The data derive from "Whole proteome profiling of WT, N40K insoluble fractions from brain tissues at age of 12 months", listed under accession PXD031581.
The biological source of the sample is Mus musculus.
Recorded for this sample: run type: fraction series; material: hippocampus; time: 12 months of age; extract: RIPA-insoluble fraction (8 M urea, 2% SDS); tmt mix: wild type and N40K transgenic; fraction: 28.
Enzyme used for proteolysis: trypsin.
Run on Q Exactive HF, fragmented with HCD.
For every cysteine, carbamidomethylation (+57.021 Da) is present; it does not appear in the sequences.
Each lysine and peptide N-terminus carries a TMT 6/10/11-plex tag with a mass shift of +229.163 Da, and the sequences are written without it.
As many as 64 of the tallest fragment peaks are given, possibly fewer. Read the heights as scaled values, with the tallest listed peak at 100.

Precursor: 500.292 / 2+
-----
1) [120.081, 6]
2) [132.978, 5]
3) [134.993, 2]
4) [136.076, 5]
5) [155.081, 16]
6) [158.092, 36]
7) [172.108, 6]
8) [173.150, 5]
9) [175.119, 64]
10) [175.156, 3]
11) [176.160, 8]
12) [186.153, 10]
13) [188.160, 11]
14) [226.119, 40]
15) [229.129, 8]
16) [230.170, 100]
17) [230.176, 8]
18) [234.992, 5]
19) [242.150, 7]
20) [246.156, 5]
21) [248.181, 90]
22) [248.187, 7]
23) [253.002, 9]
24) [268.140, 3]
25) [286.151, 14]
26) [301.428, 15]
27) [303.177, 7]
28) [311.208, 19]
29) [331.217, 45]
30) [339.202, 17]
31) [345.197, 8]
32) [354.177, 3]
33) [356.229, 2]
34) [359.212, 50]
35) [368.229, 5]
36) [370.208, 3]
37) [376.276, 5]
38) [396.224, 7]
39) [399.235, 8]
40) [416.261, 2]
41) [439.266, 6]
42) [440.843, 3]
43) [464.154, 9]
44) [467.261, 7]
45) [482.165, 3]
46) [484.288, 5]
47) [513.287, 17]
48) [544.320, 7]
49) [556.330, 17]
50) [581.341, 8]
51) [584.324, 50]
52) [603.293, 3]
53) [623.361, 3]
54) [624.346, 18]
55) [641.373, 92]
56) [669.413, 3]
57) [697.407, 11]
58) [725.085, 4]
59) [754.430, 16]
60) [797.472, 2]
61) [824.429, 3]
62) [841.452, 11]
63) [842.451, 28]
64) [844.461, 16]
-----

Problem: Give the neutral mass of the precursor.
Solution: Multiplying (m/z − 1.00728) by 2 gives a neutral mass of 998.569 Da.

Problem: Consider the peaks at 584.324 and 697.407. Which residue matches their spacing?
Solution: Difference 113.083, in line with leucine or isoleucine (L/I) (residue mass 113.084).

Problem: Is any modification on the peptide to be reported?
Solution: No, nothing to report.

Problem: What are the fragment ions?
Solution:
175.12  y1+ +R
246.16  y2+ +A
303.18  y3+ +G
416.26  y4+ +L
544.32  y6+ +GA
641.37  y7+ +P
359.21  b1+ +E
513.29  b3+ +PG
584.32  b4+ +A
697.41  b5+ +L
754.43  b6+ +G
158.09  y1-NH3+
229.13  y2-NH3+
286.15  y3-NH3+
399.24  y4-NH3+
624.35  y7-NH3+
331.22  a1+
556.33  a4+
669.41  a5+
155.08  PG internal
226.12  PGA internal
242.15  GAL internal
339.20  PGAL internal
396.22  PGALG internal
467.26  PGALGA internal
230.17  cleaved tag

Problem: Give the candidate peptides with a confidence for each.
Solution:
  EPGALGAR (confident, 99%)

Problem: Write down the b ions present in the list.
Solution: b1, b3, b4, b5 and b6.